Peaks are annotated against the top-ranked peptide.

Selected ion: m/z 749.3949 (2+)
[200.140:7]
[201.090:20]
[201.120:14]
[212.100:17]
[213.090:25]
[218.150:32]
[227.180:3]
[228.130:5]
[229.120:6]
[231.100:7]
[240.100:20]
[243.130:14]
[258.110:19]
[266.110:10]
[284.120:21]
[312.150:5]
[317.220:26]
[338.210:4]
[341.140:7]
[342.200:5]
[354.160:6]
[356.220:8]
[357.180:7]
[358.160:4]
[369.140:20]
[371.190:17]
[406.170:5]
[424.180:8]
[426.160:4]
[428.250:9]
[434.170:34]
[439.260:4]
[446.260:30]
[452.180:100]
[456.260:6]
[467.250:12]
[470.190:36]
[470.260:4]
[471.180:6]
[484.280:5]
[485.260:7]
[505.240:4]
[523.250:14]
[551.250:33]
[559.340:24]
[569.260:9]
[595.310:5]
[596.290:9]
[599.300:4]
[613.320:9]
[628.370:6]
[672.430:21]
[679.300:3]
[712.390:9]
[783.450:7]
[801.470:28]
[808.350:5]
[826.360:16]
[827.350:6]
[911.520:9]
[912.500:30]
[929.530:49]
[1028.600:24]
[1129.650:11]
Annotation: 218.150: y2 | 317.220: y3 | 446.260: y4 | 559.340: y5 | 672.430: y6 | 801.470: y7 | 929.530: y8 | 1028.600: y9 | 1129.650: y10 | 240.100: b3 | 369.140: b4 | 470.190: b5 | 569.260: b6 | 826.360: b8 | 200.140: y2-H2O | 201.120: y2-NH3 | 428.250: y4-H2O | 783.450: y7-H2O | 911.520: y8-H2O | 912.500: y8-NH3 | 456.260: y8-H2O++ | 452.180: b5-H2O | 551.250: b6-H2O | 679.300: b7-H2O | 808.350: b8-H2O | 212.100: a3 | 229.120: EV internal | 231.100: ET internal | 258.110: QE internal | 338.210: ELL-H2O internal | 342.200: LEV internal | 356.220: ELL internal | 357.180: VQE internal | 371.190: QEL internal | 470.260: VQEL internal | 484.280: QELL internal | 485.260: ELLE internal
Top hit: [Gln->pyro-Glu]-QGAETVQELLEVAK (0.99)
PTMs: cyclisation to pyroglutamate on the N-terminus
Cleavages seen: 10 of 13
Protein's organism: Rattus norvegicus
Measured neutral mass: 1496.775 Da

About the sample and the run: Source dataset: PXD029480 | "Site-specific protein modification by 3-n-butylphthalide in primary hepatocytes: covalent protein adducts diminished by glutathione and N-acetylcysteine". This one is from Rattus norvegicus. The peptides come from proteins digested with trypsin. Run on Q Exactive HF-X.